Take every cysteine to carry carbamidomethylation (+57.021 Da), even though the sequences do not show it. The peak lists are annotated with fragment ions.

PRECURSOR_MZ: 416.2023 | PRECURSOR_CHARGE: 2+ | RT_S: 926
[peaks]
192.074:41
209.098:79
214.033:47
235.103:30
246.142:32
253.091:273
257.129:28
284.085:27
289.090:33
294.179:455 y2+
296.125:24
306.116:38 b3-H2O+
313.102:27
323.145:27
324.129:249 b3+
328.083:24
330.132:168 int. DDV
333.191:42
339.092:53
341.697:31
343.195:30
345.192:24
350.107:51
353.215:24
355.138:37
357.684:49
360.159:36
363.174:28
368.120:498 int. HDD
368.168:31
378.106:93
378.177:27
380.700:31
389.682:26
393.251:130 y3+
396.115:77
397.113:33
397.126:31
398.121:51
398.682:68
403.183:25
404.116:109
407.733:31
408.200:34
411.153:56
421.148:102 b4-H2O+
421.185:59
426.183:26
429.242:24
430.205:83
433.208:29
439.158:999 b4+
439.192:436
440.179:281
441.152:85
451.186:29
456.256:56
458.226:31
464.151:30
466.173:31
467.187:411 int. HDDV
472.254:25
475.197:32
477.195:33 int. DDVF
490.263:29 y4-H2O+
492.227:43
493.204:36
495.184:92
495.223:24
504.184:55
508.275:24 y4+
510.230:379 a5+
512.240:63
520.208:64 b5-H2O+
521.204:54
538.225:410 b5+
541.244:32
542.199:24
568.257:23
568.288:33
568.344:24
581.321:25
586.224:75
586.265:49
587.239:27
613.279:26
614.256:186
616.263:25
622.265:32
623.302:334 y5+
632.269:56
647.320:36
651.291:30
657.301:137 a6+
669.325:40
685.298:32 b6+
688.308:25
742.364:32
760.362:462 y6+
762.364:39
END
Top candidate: AHDDVFK
Probability: 99%
Runners-up: none close
Monoisotopic mass: 830.3923 Da; Precursor mass error: -2.7 ppm; Explained intensity: 54%; Bonds covered: 6 of 6; Residues the ladder does not order: none

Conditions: Species: Caulobacter vibrioides NA1000. Proteins were cut into peptides with trypsin. Measured on timsTOF Pro.